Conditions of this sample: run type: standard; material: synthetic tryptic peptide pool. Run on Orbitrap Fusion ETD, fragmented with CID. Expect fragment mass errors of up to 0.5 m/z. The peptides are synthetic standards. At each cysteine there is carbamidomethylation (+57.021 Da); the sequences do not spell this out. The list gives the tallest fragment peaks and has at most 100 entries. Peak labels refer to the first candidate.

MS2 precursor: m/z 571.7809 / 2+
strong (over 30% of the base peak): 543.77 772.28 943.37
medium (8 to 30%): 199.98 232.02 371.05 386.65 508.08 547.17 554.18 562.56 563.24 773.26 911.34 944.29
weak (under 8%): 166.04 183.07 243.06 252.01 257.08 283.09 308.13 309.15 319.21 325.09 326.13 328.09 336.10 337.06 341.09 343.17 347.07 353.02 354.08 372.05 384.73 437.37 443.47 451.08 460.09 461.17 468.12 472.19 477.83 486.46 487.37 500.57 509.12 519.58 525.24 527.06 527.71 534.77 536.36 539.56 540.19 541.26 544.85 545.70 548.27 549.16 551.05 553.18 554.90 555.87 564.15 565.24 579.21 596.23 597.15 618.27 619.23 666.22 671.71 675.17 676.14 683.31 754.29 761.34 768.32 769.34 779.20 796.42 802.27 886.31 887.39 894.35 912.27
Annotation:
- y2 +GR, 232.02
- y3 +D, 347.07
- y4 +L, 460.09
- y5 +S, 547.17
- y6 +A, 618.27
- y7 +G, 675.17
- y8 +P, 772.28
- y8++, 386.65
- y9 +N, 886.31
- y10 +G, 943.37
- y10++, 472.19
- y11++ +Q, 536.36
- b2 +AQ, 199.98
- b3 +G, 257.08
- b4 +N, 371.05
- b6 +PG, 525.24
- b7 +A, 596.23
- b9 +SL, 796.42
- b10 +D, 911.34
- b2-NH3, 183.07
- b4-H2O, 353.02
- b4-NH3, 354.08
- b5-NH3, 451.08
- b6-NH3, 508.08
- b7-NH3, 579.21
- a9, 768.32
- precursor-H2O++, 562.56
- b4 isotope, 372.05
- y4 isotope, 461.17
- b6-NH3 isotope, 509.12
- y5 isotope, 548.27
- b7 isotope, 597.15
- y6 isotope, 619.23
- y7 isotope, 676.14
- y8 isotope, 773.26
- y9 isotope, 887.39
- b10 isotope, 912.27
- y10 isotope, 944.29
ID: AQGNPGASLDGR (secure)
Modified residues: none | Elemental formula: C45H75N17O18 | Theoretical neutral mass: 1141.5476 Da | Bond coverage: 10 of 11 | Precursor neutral mass: 1141.547 Da